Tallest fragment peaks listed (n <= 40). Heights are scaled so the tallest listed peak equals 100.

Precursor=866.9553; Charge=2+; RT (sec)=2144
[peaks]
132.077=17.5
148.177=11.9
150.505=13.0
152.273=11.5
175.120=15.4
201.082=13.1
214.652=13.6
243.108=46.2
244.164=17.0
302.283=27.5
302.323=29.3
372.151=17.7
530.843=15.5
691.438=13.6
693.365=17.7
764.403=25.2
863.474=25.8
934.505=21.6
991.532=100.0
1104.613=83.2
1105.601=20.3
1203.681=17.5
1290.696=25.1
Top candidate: NQEASVIGAVAGAQYVR
Reliability: 99%
Modifications: none; Share of listed intensity explained: 66%; Observed mass: 1731.896 Da; Order not fixed by the main ion series: N1-Q2, G12-V16
Interpreted peaks: 175.120 -> y1 | 243.108 -> b2 | 372.151 -> b3 | 693.365 -> y6 | 764.403 -> y7 | 863.474 -> y8 | 934.505 -> y9 | 991.532 -> y10 | 1104.613 -> y11 | 1203.681 -> y12 | 1290.696 -> y13

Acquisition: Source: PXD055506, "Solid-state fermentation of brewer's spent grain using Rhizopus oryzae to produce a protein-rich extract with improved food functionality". Species listed for the study: Hordeum vulgare and Rhizopus arrhizus. Recorded for this sample: treatment: solid-state fermentation with Rhizopus oryzae; material: brewer's spent grain. The peptides come from proteins digested with trypsin. These are HCD spectra acquired on Q Exactive HF.